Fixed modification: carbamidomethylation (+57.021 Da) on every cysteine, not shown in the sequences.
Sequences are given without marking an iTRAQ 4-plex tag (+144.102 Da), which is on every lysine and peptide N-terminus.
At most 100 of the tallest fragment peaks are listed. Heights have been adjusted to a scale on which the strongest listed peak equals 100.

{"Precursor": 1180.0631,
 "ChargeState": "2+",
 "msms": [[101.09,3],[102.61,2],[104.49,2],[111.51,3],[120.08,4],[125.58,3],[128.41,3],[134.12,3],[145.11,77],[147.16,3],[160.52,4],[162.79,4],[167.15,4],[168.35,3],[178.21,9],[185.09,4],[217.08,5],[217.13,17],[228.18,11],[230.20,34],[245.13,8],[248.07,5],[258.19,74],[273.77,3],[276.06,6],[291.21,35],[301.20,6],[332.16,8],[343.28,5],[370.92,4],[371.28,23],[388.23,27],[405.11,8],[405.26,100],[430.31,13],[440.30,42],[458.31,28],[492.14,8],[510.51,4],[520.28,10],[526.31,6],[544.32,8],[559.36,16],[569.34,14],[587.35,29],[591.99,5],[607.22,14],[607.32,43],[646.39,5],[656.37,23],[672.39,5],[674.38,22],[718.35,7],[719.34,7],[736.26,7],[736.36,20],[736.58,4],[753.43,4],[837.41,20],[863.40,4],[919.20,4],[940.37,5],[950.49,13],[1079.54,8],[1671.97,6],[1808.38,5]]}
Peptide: LLSESPFSCDELTESDNK 99%
Mods: only the fixed ones
Share of listed intensity explained: 86%
Cleavages seen: 13 of 17
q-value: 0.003
Taxon: Mus musculus
Assignments:
  291.21 y1
  405.26 y2
  520.28 y3
  607.32 y4
  736.36 y5
  837.41 y6
  950.49 y7
  1079.54 y8
  258.19 b1
  371.28 b2
  458.31 b3
  587.35 b4
  674.38 b5
  388.23 y2-NH3
  718.35 y5-H2O
  440.30 b3-H2O
  569.34 b4-H2O
  656.37 b5-H2O
  753.43 b6-H2O
  230.20 a1
  343.28 a2
  430.31 a3
  559.36 a4
  646.39 a5
  185.09 SP internal
  217.08 SE internal
  217.13 PF-CO internal
  245.13 PF internal
  248.07 SC internal
  276.06 CD internal
  332.16 SPF internal
  405.11 CDE internal
  492.14 SCDE internal
  607.22 PFSCD internal
  736.26 PFSCDE internal
  120.08 immonium F
  145.11 cleaved tag

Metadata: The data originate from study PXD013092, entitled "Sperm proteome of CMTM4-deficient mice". In terms of species, the sample is from Mus musculus. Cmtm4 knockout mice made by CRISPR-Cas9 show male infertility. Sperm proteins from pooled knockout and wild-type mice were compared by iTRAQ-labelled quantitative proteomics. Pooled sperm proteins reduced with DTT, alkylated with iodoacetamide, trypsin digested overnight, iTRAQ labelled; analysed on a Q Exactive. Recorded for this sample: material: sperm; itraq mix: Cmtm4 knockout and wild type. The digestion used trypsin. Acquired on Q Exactive.